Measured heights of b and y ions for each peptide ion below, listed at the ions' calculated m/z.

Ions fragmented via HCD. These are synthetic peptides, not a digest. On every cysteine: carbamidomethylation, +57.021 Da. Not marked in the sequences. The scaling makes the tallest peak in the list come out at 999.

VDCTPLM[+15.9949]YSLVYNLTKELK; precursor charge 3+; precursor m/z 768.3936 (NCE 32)
147.113 130 y(1)
215.103 539 b(2)
260.197 230 y(2)
366.237 10 y(6)^2
375.133 360 b(3)
389.239 140 y(3)
423.258 20 y(7)^2
476.181 50 b(4)
504.790 70 y(8)^2
517.334 170 y(4)
554.324 50 y(9)^2
573.234 20 b(5)
618.382 270 y(5)
654.382 50 y(11)^2
686.318 30 b(6)
731.466 130 y(6)
735.914 80 y(12)^2
809.431 270 y(13)^2
833.353 40 b(7)
845.509 310 y(7)
865.974 120 y(14)^2
914.500 999 y(15)^2
965.024 250 y(16)^2
1008.572 699 y(8)
1045.039 90 y(17)^2
1102.552 80 y(18)^2
1107.641 340 y(9)
1220.725 220 y(10)
1307.757 330 y(11)
1470.820 290 y(12)
1617.856 80 y(13)
1730.940 10 y(14)
1827.992 30 y(15)

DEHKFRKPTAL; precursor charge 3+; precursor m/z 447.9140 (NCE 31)
132.102 999 y(1)
203.139 250 y(2)
245.077 110 b(2)
382.136 400 b(3)
416.756 100 y(7)^2
471.251 200 b(7)^2
480.803 210 y(8)^2
510.231 120 b(4)
519.778 60 b(8)^2
549.333 629 y(9)^2
570.301 240 b(9)^2
605.820 420 b(10)^2
813.400 60 b(6)
832.504 180 y(7)
941.495 70 b(7)
960.599 80 y(8)

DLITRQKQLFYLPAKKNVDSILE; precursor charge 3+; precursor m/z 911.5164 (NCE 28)
148.060 150 y(1)
229.118 350 b(2)
261.145 549 y(2)
342.202 150 b(3)
443.250 50 b(4)
492.285 100 b(8)^2
548.827 250 b(9)^2
599.351 150 b(5)
607.343 300 y(11)^2
622.362 250 b(10)^2
703.893 350 b(11)^2
727.410 200 b(6)
760.435 999 b(12)^2
855.505 150 b(7)
908.528 50 b(15)^2
972.575 100 b(16)^2
983.563 100 b(8)
1079.131 100 b(18)^2
1096.647 50 b(9)
1136.644 150 b(19)^2
1180.160 100 b(20)^2
1213.679 500 y(11)
1236.702 300 b(21)^2
1326.763 50 y(12)

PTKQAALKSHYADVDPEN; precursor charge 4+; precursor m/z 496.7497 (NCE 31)
133.061 929 y(1)
199.108 160 b(2)
299.171 20 b(6)^2
327.203 60 b(3)
359.156 40 y(3)
409.228 20 b(11)^3
419.761 10 b(8)^2
432.907 60 b(12)^3
455.261 50 b(4)
471.249 340 b(13)^3
504.272 100 b(14)^3
526.298 50 b(5)
531.806 50 b(10)^2
542.614 999 b(15)^3
574.965 40 b(16)^3
597.336 50 b(6)
613.338 80 b(11)^2
648.857 80 b(12)^2
706.370 230 b(13)^2
710.420 80 b(7)
755.904 140 b(14)^2
813.418 899 b(15)^2
838.515 10 b(8)
861.944 30 b(16)^2

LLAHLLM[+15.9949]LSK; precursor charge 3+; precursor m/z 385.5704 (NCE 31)
147.113 310 y(1)
227.175 120 b(2)
234.145 480 y(2)
304.178 120 y(5)^2
347.229 240 y(3)
429.249 999 y(7)^2
435.271 320 b(4)
464.768 320 y(8)^2
494.264 210 y(4)
521.310 140 y(9)^2
548.355 160 b(5)
607.348 480 y(5)
661.440 30 b(6)
720.432 629 y(6)
808.475 50 b(7)
857.491 110 y(7)
928.528 30 y(8)

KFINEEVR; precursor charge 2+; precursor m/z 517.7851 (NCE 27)
175.119 120 y(1)
274.187 100 y(2)
276.171 200 b(2)
389.255 90 b(3)
403.230 70 y(3)
453.738 40 y(7)^2
503.298 10 b(4)
532.273 120 y(4)
632.340 30 b(5)
646.315 470 y(5)
759.400 999 y(6)
761.383 60 b(6)
860.451 30 b(7)
906.468 999 y(7)

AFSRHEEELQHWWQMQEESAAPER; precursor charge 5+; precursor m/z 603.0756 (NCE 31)
175.119 310 y(1)
201.111 180 y(3)^2
219.113 20 b(2)
236.629 60 y(4)^2
300.156 20 b(5)^2
304.162 70 y(2)
315.664 20 y(6)^2
364.677 20 b(6)^2
401.214 999 y(3)
429.199 40 b(7)^2
462.246 40 b(4)
472.251 559 y(4)
493.720 60 b(8)^2
517.576 70 b(12)^3
543.289 390 y(5)
550.262 60 b(9)^2
579.602 180 b(13)^3
599.305 50 b(5)
614.291 80 b(10)^2
622.289 370 b(14)^3
630.321 709 y(6)
638.285 30 y(11)^2
665.969 70 b(15)^3
682.821 310 b(11)^2
708.655 40 b(16)^3
751.669 30 b(17)^3
759.363 190 y(7)
775.860 290 b(12)^2
857.390 30 b(7)
868.900 440 b(13)^2
888.406 90 y(8)
932.929 549 b(14)^2
998.450 190 b(15)^2
1016.464 20 y(9)
1062.479 100 b(16)^2
1099.517 30 b(9)
1127.000 30 b(17)^2
1227.575 80 b(10)
1364.634 30 b(11)

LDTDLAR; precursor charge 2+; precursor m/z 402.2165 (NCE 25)
175.119 40 y(1)
229.118 360 b(2)
246.156 60 y(2)
288.161 40 y(5)^2
330.166 30 b(3)
359.240 190 y(3)
445.193 20 b(4)
474.267 180 y(4)
575.315 999 y(5)
690.342 709 y(6)

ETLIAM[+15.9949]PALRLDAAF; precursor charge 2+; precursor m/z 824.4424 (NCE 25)
166.086 60 y(1)
231.098 70 b(2)
237.123 80 y(2)
308.160 70 y(3)
344.182 390 b(3)
423.187 10 y(4)
457.266 180 b(4)
487.277 20 y(9)^2
528.303 130 b(5)
536.271 20 y(5)
556.810 10 b(10)^2
560.795 50 y(10)^2
596.313 30 y(11)^2
613.352 10 b(11)^2
652.855 50 y(12)^2
670.866 50 b(12)^2
675.338 180 b(6)
692.373 120 y(6)
706.384 120 b(13)^2
709.397 60 y(13)^2
741.903 80 b(14)^2
805.457 40 y(7)
843.428 10 b(8)
876.494 20 y(8)
956.512 40 b(9)
973.547 999 y(9)
1112.613 30 b(10)
1120.582 280 y(10)
1191.619 509 y(11)
1225.697 30 b(11)
1304.703 100 y(12)
1340.724 30 b(12)
1411.761 30 b(13)
1417.787 10 y(13)

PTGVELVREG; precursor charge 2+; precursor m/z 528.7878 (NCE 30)
199.108 340 b(2)
256.129 110 b(3)
355.198 160 b(4)
361.183 100 y(3)
426.751 50 b(8)^2
460.251 150 y(4)
480.261 60 y(9)^2
484.240 80 b(5)
573.336 180 y(5)
702.378 519 y(6)
801.446 100 y(7)
858.468 999 y(8)
959.516 699 y(9)

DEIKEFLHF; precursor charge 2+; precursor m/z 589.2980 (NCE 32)
166.086 100 y(1)
245.077 989 b(2)
303.145 999 y(2)
358.161 120 b(3)
410.721 200 y(6)^2
416.229 150 y(3)
467.263 300 y(7)^2
486.256 40 b(4)
506.759 280 b(8)^2
531.785 60 y(8)^2
563.298 170 y(4)
615.298 170 b(5)
692.340 509 y(5)
762.367 290 b(6)
820.435 719 y(6)
875.451 390 b(7)
933.519 200 y(7)
1012.510 30 b(8)

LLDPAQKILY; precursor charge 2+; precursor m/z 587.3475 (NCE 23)
182.081 509 y(1)
227.175 579 b(2)
295.165 639 y(2)
342.202 799 b(3)
383.727 30 b(7)^2
408.249 10 y(3)
416.750 370 y(7)^2
439.255 10 b(4)
440.269 330 b(8)^2
474.263 519 y(8)^2
496.811 609 b(9)^2
510.292 30 b(5)
530.805 50 y(9)^2
536.344 70 y(4)
638.351 90 b(6)
664.403 50 y(5)
735.440 40 y(6)
766.446 230 b(7)
832.493 999 y(7)
879.530 889 b(8)
947.520 829 y(8)
992.614 460 b(9)
1060.604 40 y(9)

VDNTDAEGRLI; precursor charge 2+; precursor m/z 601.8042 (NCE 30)
132.102 130 y(1)
215.103 420 b(2)
245.186 100 y(2)
329.146 250 b(3)
401.287 60 y(3)
430.193 140 b(4)
458.309 500 y(4)
545.220 80 b(5)
587.351 450 y(5)
658.388 839 y(6)
773.415 999 y(7)
874.463 549 y(8)
958.422 60 b(9)
988.506 430 y(9)
1103.533 350 y(10)

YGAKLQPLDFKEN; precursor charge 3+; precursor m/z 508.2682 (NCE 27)
133.061 122 y(1)
221.092 171 b(2)
262.103 37 y(2)
292.129 37 b(3)
326.650 24 y(5)^2
331.187 195 b(6)^2
379.713 451 b(7)^2
390.198 207 y(3)
420.224 37 b(4)
431.719 695 y(7)^2
436.255 49 b(8)^2
493.769 49 b(9)^2
533.308 97 b(5)
537.267 341 y(4)
616.338 97 y(10)^2
651.856 183 y(11)^2
652.294 999 y(5)
661.367 840 b(6)
680.367 682 y(12)^2
695.872 37 b(12)^2
758.420 24 b(7)
765.378 183 y(6)
862.430 487 y(7)
990.489 24 y(8)
1103.573 37 y(9)